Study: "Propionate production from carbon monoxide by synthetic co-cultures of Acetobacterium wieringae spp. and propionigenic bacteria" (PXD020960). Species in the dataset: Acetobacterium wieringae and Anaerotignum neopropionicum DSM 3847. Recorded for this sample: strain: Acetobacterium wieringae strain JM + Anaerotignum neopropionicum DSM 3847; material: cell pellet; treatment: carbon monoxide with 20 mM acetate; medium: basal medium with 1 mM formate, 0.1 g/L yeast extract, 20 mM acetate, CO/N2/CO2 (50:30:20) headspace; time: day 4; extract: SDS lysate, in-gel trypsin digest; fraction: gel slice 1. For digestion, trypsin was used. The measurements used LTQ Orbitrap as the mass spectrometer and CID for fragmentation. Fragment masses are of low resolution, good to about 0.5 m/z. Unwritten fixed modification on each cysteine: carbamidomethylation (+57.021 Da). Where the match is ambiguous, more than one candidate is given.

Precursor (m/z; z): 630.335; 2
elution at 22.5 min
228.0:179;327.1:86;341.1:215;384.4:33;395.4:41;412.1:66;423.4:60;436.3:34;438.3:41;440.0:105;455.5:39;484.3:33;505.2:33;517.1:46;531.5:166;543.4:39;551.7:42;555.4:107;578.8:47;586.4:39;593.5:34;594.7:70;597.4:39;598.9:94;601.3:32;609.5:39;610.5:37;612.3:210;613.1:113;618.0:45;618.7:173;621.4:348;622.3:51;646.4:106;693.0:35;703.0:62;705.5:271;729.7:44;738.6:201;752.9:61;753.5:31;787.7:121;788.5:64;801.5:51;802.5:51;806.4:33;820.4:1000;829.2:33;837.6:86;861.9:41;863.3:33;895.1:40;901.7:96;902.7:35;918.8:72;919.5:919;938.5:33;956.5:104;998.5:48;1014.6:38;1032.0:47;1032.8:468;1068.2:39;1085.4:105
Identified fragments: 228.0 is b2 | 341.1 is b3 | 423.4 is b4-NH3 | 440.0 is b4 | 531.5 is y4 | 555.4 is b5 | 601.3 is y5-NH3 | 621.4 is parent-H2O²⁺ | 705.5 is y6 | 802.5 is y7-H2O | 820.4 is y7 | 919.5 is y8 | 938.5 is b9-H2O | 956.5 is b9 | 1014.6 is y9-H2O | 1032.8 is y9 | 1085.4 is b10
Likeliest peptide: INIVDSSNIER
Estimated confidence: almost certain
Mods: none | Theoretical neutral mass: 1258.6517 Da | Intensity explained: 59%